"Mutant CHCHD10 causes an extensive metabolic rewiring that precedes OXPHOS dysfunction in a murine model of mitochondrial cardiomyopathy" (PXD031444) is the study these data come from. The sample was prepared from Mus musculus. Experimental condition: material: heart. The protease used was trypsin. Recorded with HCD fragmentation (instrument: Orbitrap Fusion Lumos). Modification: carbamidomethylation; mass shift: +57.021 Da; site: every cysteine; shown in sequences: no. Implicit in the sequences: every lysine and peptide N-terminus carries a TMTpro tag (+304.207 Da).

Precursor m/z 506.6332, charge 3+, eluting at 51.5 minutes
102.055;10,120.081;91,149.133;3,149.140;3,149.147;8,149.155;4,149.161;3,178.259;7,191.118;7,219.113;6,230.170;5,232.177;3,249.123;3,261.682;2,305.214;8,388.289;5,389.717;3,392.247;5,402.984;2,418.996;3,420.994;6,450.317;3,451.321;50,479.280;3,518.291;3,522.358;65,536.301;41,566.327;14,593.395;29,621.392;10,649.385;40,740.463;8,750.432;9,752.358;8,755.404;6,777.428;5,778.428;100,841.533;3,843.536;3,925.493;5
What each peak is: b5 at 778.428, imm. F at 120.081, y2 at 522.358, y1 at 451.321, b3 at 536.301, b4 at 649.385, y3 at 593.395, a4 at 621.392, imm. E at 102.055, a5 at 750.432, whole tag at 305.214, y4 at 740.463, internal FA-CO at 191.118, internal FA at 219.113, b1 at 392.247, b6 at 925.493, b3-H2O at 518.291, b2 at 479.280, y2 2+ at 261.682
Potential peptides:
#1 SSGLEFAAK | 99%
Error: +2.1 ppm | Intensity explained: 83% | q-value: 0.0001 | Neutral mass: 1516.878 Da | Order not shown by the fragments: none